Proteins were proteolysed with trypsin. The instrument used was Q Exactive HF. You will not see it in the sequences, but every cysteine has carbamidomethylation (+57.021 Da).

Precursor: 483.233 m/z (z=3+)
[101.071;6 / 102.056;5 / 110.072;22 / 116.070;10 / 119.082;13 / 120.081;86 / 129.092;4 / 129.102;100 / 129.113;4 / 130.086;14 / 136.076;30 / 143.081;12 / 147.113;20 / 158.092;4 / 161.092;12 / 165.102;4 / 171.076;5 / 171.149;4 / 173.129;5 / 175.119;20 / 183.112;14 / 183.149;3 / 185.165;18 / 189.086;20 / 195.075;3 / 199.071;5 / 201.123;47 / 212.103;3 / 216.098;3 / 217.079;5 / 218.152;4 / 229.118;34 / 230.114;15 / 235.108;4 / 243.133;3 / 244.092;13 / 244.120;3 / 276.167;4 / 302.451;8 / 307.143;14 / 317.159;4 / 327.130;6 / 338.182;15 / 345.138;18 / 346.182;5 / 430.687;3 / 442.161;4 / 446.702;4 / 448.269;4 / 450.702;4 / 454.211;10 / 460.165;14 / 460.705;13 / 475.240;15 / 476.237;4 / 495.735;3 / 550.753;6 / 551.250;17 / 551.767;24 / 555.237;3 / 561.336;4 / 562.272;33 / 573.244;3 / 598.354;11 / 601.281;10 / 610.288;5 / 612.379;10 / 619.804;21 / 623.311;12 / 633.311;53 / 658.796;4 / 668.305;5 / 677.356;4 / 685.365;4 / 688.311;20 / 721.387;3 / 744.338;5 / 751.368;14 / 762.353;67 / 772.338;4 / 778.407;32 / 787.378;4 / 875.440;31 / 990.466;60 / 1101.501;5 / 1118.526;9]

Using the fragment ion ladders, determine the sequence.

For the precursor at m/z 483.233 in charge state 3+, the neutral mass is 1446.677 Da.

Stepping through the y ions from the C-terminus, beginning from water plus a proton (19.018):
y1 175.119: +156.101 = R
y2 338.182: +163.063 = Y
y3 475.240: +137.058 = H
y4 562.272: +87.032 = S
y5 633.311: +71.039 = A
y6 762.353: +129.042 = E
y7 875.440: +113.087 = L/I
y8 990.466: +115.026 = D
y9 1118.526: +128.060 = Q
Step from the final y ion to the whole peptide (MH+): 329.16 = an unresolved gap

Partial sequence: {329.16}QDLEASHYR. Any L could be I.

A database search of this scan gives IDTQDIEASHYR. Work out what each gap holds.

329.16 Da is IDT, whose residues add up to 329.159.
Whole peptide: calculated 1446.674 Da, measured 1446.677.

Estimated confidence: firm, 99%
Explained peaks: y1+ (175.119) | y2+ (338.182) | y3+ (475.240) | y4+ (562.272) | y5+ (633.311) | y5++ (317.159) | y6+ (762.353) | y7+ (875.440) | y8+ (990.466) | y8++ (495.735) | y9+ (1118.526) | y10++ (610.288) | b2+ (229.118) | y1-NH3+ (158.092) | y6-H2O+ (744.338) | y9-NH3+ (1101.501) | y9-NH3++ (551.250) | y10-H2O++ (601.281) | y11-H2O++ (658.796) | b5-H2O+ (555.237) | a2+ (201.123) | internal-TQ-H2O (212.103) | internal-QD-CO (216.098) | internal-TQ (230.114) | internal-IE (243.133) | internal-QD (244.092) | internal-DTQ-H2O (327.130) | internal-DTQ (345.138) | internal-DTQD (460.165) | immonium Q (101.071) | immonium E (102.056) | immonium H (110.072) | immonium R (129.113) | immonium Y (136.076)